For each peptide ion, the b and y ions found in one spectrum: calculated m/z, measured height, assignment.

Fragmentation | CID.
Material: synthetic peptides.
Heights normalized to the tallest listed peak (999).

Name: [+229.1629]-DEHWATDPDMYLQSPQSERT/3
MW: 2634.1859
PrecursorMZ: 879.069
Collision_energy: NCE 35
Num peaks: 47
276.167 30 y2
345.197 80 b1
399.193 90 b4^2
405.209 20 y3
434.711 100 b5^2
474.240 70 b2
485.235 30 b6^2
492.241 80 y4
542.748 639 b7^2
591.275 30 b8^2
611.299 240 b3
620.300 50 y5
648.788 509 b9^2
670.319 10 y11^2
714.309 529 b10^2
717.353 649 y6
776.359 380 y13^2
795.840 999 b11^2
797.378 190 b4
804.385 909 y7
833.872 60 y14^2
852.382 739 b12^2
868.415 70 b5
916.412 779 b13^2
919.915 10 y16^2
932.443 509 y8
959.928 450 b14^2
969.463 50 b6
1008.454 20 b15^2
1012.955 60 y17^2
1045.527 380 y9
1072.483 110 b16^2
1084.490 589 b7
1115.999 30 b17^2
1146.005 20 y19^2
1180.521 150 b18^2
1181.542 40 b8
1208.591 200 y10
1296.569 40 b9
1339.631 80 y11
1427.610 40 b10
1454.658 20 y12
1551.711 210 y13
1590.673 20 b11
1666.738 20 y14
1703.757 10 b12
1767.785 20 y15

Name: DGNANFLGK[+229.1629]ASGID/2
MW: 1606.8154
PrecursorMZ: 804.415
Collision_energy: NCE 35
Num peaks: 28
287.099 24 b3
358.136 35 b4
391.182 94 y4
462.219 141 y5
472.179 35 b5
568.829 12 y9^2
573.809 71 b9^2
609.327 106 b10^2
619.247 165 b6
625.851 82 y10^2
652.843 259 b11^2
661.369 82 y11^2
681.354 282 b12^2
718.391 71 y12^2
732.331 200 b7
737.896 940 b13^2
746.901 188 y13^2
789.353 212 b8
819.477 153 y6
876.499 999 y7
989.583 564 y8
1136.651 235 y9
1146.610 435 b9
1217.648 376 b10
1250.694 165 y10
1304.680 94 b11
1321.731 12 y11
1361.701 24 b12

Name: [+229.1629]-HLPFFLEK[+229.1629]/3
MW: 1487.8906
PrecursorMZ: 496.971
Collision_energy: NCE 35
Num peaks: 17
289.187 60 b3^2
309.705 100 y3^2
362.721 300 b4^2
367.229 20 b1
376.276 430 y1
383.239 100 y4^2
436.255 999 b5^2
480.313 210 b2
505.318 829 y2
557.318 300 b7^2
561.842 20 y7^2
618.402 380 y3
724.434 180 b4
765.471 100 y4
871.503 160 b5
912.539 10 y5
984.587 10 b6

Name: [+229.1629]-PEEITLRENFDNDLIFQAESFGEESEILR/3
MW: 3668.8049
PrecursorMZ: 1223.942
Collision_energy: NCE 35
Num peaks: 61
401.287 21 y3
456.266 84 b2
530.330 11 y4
534.816 21 b7^2
585.308 137 b3
599.337 53 b8^2
617.362 74 y5
648.309 21 y11^2
656.359 42 b9^2
698.392 53 b4
729.893 53 b10^2
746.404 105 y6
747.857 32 y13^2
787.407 925 b11^2
799.440 63 b5
844.428 74 b12^2
875.447 42 y7
877.933 21 y15^2
901.942 999 b13^2
912.524 74 b6
932.468 168 y8
934.475 32 y16^2
958.484 284 b14^2
991.989 21 y17^2
1015.026 547 b15^2
1049.010 42 y18^2
1068.625 42 b7
1079.537 137 y9
1088.560 294 b16^2
1106.524 32 y19^2
1152.589 452 b17^2
1166.569 263 y10
1180.058 105 y20^2
1197.668 210 b8
1252.629 200 b19^2
1295.611 158 y11
1301.601 21 y22^2
1311.711 42 b9
1366.649 231 y12
1369.679 95 b21^2
1379.651 32 y23^2
1398.190 21 b22^2
1436.193 21 y24^2
1458.779 32 b10
1462.711 11 b23^2
1486.717 42 y25^2
1494.707 95 y13
1527.233 53 b24^2
1570.749 32 b25^2
1573.806 95 b11
1607.781 147 y27^2
1635.270 11 b26^2
1641.776 242 y14
1672.302 11 y28^2
1687.849 32 b12
1748.354 147 b28^2
1754.859 53 y15
1802.876 32 b13
1867.944 263 y16
1915.960 21 b14
1982.971 32 y17

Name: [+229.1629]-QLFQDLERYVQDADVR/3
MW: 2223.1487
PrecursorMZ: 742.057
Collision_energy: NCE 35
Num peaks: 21
230.629 17 y4^2
274.187 379 y2
358.229 17 b1
460.251 69 y4
471.313 17 b2
561.289 17 y9^2
575.278 17 y5
618.381 17 b3
630.351 34 b8^2
682.352 103 y11^2
703.337 17 y6
711.883 34 b9^2
761.417 17 b10^2
825.446 34 b11^2
861.467 138 b5
882.960 379 b12^2
918.478 34 b13^2
933.971 17 y15^2
975.992 999 b14^2
1025.526 52 b15^2
1103.593 17 b7

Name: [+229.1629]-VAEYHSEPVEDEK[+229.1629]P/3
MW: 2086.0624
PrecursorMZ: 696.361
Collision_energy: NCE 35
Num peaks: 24
329.239 37 b1
400.276 37 b2
415.224 296 b5^2
458.740 370 b6^2
473.328 185 y2
521.785 370 y7^2
523.261 999 b7^2
529.318 666 b3
571.788 111 b8^2
602.371 333 y3
621.322 333 b9^2
685.843 148 b10^2
717.398 259 y4
743.357 333 b11^2
779.883 370 y11^2
807.878 259 b12^2
829.441 259 b5
846.441 370 y5
916.473 74 b6
945.509 111 y6
1042.562 925 y7
1045.515 407 b7
1171.604 74 y8
1258.636 111 y9